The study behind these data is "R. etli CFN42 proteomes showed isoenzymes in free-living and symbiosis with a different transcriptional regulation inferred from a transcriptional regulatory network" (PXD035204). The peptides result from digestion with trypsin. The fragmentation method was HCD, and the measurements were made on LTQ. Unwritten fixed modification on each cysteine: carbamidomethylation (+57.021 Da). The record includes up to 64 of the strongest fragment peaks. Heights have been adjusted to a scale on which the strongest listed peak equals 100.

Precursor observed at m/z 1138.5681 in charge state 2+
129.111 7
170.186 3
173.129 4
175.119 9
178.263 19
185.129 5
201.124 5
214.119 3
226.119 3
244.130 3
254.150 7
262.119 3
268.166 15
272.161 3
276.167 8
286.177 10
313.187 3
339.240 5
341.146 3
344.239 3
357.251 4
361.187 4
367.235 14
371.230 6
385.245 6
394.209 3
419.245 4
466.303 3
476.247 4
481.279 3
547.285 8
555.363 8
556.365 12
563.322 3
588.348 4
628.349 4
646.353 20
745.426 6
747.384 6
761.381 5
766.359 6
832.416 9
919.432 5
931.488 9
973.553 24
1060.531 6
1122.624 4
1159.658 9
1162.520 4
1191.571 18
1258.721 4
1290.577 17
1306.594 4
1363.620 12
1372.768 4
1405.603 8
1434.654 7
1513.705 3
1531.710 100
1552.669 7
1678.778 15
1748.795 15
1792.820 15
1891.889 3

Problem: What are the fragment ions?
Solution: 175.12 y1 +R, 276.17 y2 +T, 476.25 y4 +AE, 547.29 y5 +A, 646.35 y6 +V, 761.38 y7 +D, 832.42 y8 +A, 931.49 y9 +V, 1060.53 y10 +E, 1191.57 y11 +M, 1306.59 y12 +D, 1363.62 y13 +G, 1434.65 y14 +A, 1531.71 y15 +P, 766.36 y15(2+), 1678.78 y16 +F, 1792.82 y17 +N, 1891.89 y18 +V, 185.13 b2 +IA, 286.18 b3 +T, 385.25 b4 +V, 745.43 b7 +VNF, 628.35 y6-H2O, 1513.71 y15-H2O, 268.17 b3-H2O, 367.24 b4-H2O, 466.30 b5-H2O, 357.25 a4, 173.13 internal TV-CO, 201.12 internal TV, 214.12 internal VN, 226.12 internal PAG, 254.15 internal ATV-H2O, 262.12 internal NF, 272.16 internal ATV, 313.19 internal VVN, 341.15 internal PAGD, 361.19 internal VNF, 371.23 internal ATVV

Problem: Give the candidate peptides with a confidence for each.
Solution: IATVVNFPAGDMEVADVAAETR (confidence 0.99)
Apparently also in the isolation window: GVSIATPVFDGANEGDVNDMLR, charge 2, m/z 1139.04; its peaks: 244.13 b3, 419.25 y3, 747.38 y6, 919.43 y8, 1162.52 y10, 1290.58 y12, 1405.60 y13, 1552.67 y14, 1748.80 y16